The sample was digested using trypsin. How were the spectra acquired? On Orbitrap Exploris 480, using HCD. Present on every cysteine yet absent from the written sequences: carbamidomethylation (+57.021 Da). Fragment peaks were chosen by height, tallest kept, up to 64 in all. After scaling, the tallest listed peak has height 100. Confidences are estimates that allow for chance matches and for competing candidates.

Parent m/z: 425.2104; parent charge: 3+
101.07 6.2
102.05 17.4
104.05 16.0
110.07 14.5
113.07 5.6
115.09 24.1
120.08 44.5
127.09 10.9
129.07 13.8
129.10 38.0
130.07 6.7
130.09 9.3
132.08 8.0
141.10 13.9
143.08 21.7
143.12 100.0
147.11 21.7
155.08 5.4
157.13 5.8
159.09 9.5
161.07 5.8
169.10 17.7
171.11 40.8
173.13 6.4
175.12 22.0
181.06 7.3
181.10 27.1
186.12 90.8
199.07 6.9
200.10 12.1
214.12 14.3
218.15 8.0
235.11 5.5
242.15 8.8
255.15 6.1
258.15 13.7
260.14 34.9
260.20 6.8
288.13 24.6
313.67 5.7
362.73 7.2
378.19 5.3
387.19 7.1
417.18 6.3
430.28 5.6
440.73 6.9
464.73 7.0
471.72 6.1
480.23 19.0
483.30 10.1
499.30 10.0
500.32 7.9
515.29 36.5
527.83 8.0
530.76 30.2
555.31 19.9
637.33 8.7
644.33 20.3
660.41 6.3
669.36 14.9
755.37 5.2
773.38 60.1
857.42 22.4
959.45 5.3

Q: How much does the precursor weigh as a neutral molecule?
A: A neutral mass of 1272.609 Da follows from (m/z − 1.00728) × 3.

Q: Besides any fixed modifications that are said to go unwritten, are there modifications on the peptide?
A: No, nothing to report.

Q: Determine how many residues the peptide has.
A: Peptide length = 10 residues.

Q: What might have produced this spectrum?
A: NVTWEEPKDR, probability 99%

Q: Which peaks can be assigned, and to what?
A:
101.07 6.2 [?]
102.05 17.4 [immonium E]
104.05 16.0 [?]
110.07 14.5 [?]
113.07 5.6 [?]
115.09 24.1 [?]
120.08 44.5 [?]
127.09 10.9 [?]
129.07 13.8 [?]
129.10 38.0 [?]
130.07 6.7 [?]
130.09 9.3 [?]
132.08 8.0 [?]
141.10 13.9 [?]
143.08 21.7 [?]
143.12 100.0 [?]
147.11 21.7 [?]
155.08 5.4 [?]
157.13 5.8 [?]
159.09 9.5 [immonium W]
161.07 5.8 [?]
169.10 17.7 [?]
171.11 40.8 [?]
173.13 6.4 [?]
175.12 22.0 [y1]
181.06 7.3 [?]
181.10 27.1 [?]
186.12 90.8 [a2]
199.07 6.9 [?]
200.10 12.1 [?]
214.12 14.3 [b2]
218.15 8.0 [?]
235.11 5.5 [?]
242.15 8.8 [?]
255.15 6.1 [?]
258.15 13.7 [y4++]
260.14 34.9 [?]
260.20 6.8 [?]
288.13 24.6 [?]
313.67 5.7 [y5-H2O++]
362.73 7.2 [?]
378.19 5.3 [y6-H2O++]
387.19 7.1 [y6++]
417.18 6.3 [internal TWE]
430.28 5.6 [?]
440.73 6.9 [?]
464.73 7.0 [?]
471.72 6.1 [y7-NH3++]
480.23 19.0 [y7++]
483.30 10.1 [?]
499.30 10.0 [?]
500.32 7.9 [?]
515.29 36.5 [y4]
527.83 8.0 [?]
530.76 30.2 [y8++]
555.31 19.9 [?]
637.33 8.7 [?]
644.33 20.3 [y5]
660.41 6.3 [?]
669.36 14.9 [?]
755.37 5.2 [y6-H2O]
773.38 60.1 [y6]
857.42 22.4 [?]
959.45 5.3 [y7]